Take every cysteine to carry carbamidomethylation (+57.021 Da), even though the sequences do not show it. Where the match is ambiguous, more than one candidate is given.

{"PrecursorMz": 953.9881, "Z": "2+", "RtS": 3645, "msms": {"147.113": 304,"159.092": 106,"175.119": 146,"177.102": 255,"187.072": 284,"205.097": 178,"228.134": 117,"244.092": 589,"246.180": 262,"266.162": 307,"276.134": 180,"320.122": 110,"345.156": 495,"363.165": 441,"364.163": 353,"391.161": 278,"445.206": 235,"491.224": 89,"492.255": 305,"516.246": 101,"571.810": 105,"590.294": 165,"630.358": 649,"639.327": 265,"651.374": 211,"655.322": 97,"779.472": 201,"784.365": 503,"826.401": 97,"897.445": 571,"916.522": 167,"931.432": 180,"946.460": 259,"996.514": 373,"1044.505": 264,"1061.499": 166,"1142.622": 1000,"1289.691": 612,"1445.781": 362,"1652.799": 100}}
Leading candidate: ADGFAGVFPEHKYEIVK
How sure: 0.99
Lower-ranked matches: none found
Share of listed intensity explained: 56%
Bond coverage: 11 of 16
Residues whose order the peaks leave open: A1-D2, G6-V7, P9-E10, Y13-I15
Annotated peaks: 147.113 y1 +K | 246.180 y2 +V | 651.374 y5 +YEI | 779.472 y6 +K | 916.522 y7 +H | 1142.622 y9 +PE | 571.810 y9++ | 1289.691 y10 +F | 1445.781 y12 +GV | 187.072 b2 +AD | 244.092 b3 +G | 391.161 b4 +F | 363.165 a4 | 228.134 internal AGV | 276.134 internal GFA | 320.122 internal DGF | 364.163 internal PEH | 492.255 internal PEHK | 655.322 internal PEHKY | 784.365 internal PEHKYE

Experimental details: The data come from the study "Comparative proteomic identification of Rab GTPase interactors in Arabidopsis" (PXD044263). Derived from Arabidopsis thaliana. Experimental condition: strain: Col-0; material: roots; treatment: naphthyl acetic acid; dose: 5 µM; time: 3 days after treatment (17 days growth); medium: 0.3x Murashige and Skoog, 1% sucrose, liquid; extract: anti-GFP co-immunoprecipitation of crosslinked microsomes. The sample was digested using trypsin. Instrument for these spectra: Q Exactive.